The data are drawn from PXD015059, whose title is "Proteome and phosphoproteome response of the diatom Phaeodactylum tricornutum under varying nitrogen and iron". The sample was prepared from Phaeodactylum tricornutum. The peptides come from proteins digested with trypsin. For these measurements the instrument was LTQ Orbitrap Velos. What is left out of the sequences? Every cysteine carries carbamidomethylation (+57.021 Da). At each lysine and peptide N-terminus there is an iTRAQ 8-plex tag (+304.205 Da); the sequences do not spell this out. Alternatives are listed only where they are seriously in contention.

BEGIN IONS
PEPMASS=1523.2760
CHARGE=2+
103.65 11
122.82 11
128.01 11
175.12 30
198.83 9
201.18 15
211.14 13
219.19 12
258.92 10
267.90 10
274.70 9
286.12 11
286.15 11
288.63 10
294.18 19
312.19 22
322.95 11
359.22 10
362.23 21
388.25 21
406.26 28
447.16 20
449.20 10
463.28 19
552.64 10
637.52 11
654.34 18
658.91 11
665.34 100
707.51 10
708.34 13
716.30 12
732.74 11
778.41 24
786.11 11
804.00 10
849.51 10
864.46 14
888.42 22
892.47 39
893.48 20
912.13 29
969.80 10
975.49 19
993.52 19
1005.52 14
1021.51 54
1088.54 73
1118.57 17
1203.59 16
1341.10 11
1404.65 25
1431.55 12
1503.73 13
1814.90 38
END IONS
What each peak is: 175.12 y1+ | 654.34 y5+ | 888.42 y7+ | 1088.54 y9+ | 1203.59 y10+ | 1404.65 y12+ | 1503.73 y13+ | 1814.90 y16+ | 406.26 b1+ | 463.28 b2+ | 665.34 b4+ | 892.47 b6+ | 1021.51 b7+ | 1118.57 b8+ | 286.15 y2-NH3+ | 993.52 a7+ | 294.18 int(PLT-H2O) | 312.19 int(PLT)
Peptide: TGSDLNEPIPLTVSNDLSSFGFFQR
How sure: near certain, 99%
Modifications: only the fixed ones; Formula: C129[13C]7H209N34[15N]O44; Intensity explained: 53%; Protein match: Uncharacterized protein (SybF, B7G495); Order not shown by the fragments: S3-D4, L5-N6, P10-T12, S14-N15, L17-S18, S19-F20, G21-Q24